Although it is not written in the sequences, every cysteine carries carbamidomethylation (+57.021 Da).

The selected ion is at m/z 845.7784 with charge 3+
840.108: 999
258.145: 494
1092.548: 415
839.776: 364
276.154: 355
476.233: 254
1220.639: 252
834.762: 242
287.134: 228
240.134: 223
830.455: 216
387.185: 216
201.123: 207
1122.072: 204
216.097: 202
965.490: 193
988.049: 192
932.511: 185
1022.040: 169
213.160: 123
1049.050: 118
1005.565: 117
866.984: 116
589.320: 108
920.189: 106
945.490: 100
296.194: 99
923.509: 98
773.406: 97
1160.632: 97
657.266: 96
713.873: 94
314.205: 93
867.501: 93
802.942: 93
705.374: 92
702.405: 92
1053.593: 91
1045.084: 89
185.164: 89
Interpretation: QSACNLEKKQKKFDQLLAEEK
Probability: 0.99
Mods: only the fixed ones
Elemental formula: C109H183N31O36S
Monoisotopic mass: 2534.3163 Da
Mass error: -1.1 ppm
Cleavages seen: 13 of 20
Protein: Myosin-9 (MYH9, P35579)
Measured neutral mass: 2534.313 Da
Fragment matches: 840.108 (prec-NH3+++); 258.145 (y2-H2O); 1092.548 (y9); 839.776 (prec-H2O+++); 276.154 (y2); 476.233 (y4); 1220.639 (y10); 287.134 (b3); 830.455 (y7); 387.185 (y3-H2O); 1122.072 (b19-NH3++); 216.097 (b2); 965.490 (b16-NH3++); 988.049 (y16++); 1022.040 (b17-NH3++); 589.320 (y5); 945.490 (y8); 1160.632 (y19++); 657.266 (b6-NH3); 713.873 (b12-NH3++); 802.942 (y13++); 702.405 (y6); 1045.084 (y17++)

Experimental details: Organism of origin: Homo sapiens. The proteins had been digested by trypsin. Fragmentation was done with HCD.